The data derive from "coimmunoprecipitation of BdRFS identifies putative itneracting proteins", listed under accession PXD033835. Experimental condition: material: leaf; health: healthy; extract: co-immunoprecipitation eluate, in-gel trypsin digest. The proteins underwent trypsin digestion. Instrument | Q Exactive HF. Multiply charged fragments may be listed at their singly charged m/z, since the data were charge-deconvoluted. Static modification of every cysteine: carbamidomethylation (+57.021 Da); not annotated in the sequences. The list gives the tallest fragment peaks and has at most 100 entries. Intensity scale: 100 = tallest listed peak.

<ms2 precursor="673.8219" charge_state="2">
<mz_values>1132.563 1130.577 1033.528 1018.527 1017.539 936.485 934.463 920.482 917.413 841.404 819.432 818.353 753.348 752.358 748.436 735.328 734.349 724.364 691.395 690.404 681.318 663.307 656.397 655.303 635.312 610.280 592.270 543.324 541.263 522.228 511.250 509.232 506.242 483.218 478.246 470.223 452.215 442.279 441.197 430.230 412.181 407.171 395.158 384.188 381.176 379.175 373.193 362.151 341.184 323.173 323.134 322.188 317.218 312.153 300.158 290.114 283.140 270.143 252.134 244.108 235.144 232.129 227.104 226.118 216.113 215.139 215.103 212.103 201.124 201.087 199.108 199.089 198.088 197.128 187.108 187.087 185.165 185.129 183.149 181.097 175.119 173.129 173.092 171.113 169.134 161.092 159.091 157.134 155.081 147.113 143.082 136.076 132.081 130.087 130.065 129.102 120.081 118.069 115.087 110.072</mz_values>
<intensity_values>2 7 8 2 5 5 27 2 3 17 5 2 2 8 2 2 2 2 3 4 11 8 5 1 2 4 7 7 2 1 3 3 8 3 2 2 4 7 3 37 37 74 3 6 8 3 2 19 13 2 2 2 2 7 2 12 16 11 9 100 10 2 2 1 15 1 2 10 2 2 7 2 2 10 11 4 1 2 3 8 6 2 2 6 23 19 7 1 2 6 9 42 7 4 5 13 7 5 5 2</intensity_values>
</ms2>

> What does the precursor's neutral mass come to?
1345.629 Da, the result of (m/z minus 1.00728) times 2.

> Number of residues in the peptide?
Length: 13 residues.

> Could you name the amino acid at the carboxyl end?
Residue: alanine (A).

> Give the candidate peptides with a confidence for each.
GWYVPNAEPTAAA
Probability: 95%

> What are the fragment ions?
Y immonium: 136.076
y(2)-H2O: 143.082
W immonium: 159.091
y(2): 161.092
a(2): 216.113
y(3): 232.129
b(2): 244.108
int. PTA-H2O: 252.134
int. PTA: 270.143
int. PNA: 283.140
int. PTAA: 341.184
a(3): 379.175
b(3): 407.171
int. PNAE: 412.181
y(5): 430.230
a(4): 478.246
b(4): 506.242
int. PNAEP: 509.232
y(6)-H2O: 541.263
int. PNAEPT: 610.280
y(9): 841.404
b(8): 917.413

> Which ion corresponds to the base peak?
m/z 244.108 is identified as b(2), representing the first 2 residues (GW), charge 1+.